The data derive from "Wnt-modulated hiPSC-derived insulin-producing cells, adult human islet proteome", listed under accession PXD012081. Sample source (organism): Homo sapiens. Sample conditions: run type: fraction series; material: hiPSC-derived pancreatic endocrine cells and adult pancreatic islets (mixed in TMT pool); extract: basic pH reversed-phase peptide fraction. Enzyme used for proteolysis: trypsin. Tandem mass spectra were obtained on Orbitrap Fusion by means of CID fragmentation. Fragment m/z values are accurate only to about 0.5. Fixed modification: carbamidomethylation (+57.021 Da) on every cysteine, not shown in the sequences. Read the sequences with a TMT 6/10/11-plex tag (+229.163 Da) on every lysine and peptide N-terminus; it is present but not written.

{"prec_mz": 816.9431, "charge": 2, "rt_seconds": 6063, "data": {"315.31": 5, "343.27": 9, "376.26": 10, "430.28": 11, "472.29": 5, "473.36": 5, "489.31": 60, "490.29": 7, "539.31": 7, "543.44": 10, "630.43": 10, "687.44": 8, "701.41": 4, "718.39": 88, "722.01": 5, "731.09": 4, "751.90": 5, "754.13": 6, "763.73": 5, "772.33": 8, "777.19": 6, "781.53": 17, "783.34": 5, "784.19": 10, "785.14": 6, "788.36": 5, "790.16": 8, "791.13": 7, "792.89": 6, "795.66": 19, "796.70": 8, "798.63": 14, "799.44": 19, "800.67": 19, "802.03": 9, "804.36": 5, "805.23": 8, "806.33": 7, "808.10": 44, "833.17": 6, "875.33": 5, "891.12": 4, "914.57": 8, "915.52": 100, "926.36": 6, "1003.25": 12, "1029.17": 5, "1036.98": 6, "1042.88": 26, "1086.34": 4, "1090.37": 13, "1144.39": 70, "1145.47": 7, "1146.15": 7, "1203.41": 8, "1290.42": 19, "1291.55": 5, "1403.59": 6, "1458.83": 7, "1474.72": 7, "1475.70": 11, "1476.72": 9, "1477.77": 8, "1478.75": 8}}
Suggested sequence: LSLSGLDGGDSINR (99%)
Modifications: only the fixed ones
Intensity explained: 57%
Cleavages seen: 8 of 13
Neutral mass: 1631.872 Da
Residues whose order the peaks leave open: L6-D7, G8-D10, S11-N13
Annotated peaks:
m/z 315.31: a1+
m/z 343.27: b1+
m/z 430.28: b2+
m/z 472.29: y4-NH3+
m/z 489.31: y4+
m/z 490.29: y4+ 13C
m/z 543.44: b3+
m/z 630.43: b4+
m/z 687.44: b5+
m/z 701.41: y7-NH3+
m/z 718.39: y7+
m/z 808.10: p-H2O++
m/z 915.52: b7+
m/z 1003.25: y10+
m/z 1090.37: y11+
m/z 1144.39: b10+
m/z 1145.47: b10+ 13C
m/z 1290.42: y13+
m/z 1291.55: y13+ 13C
m/z 1458.83: b13+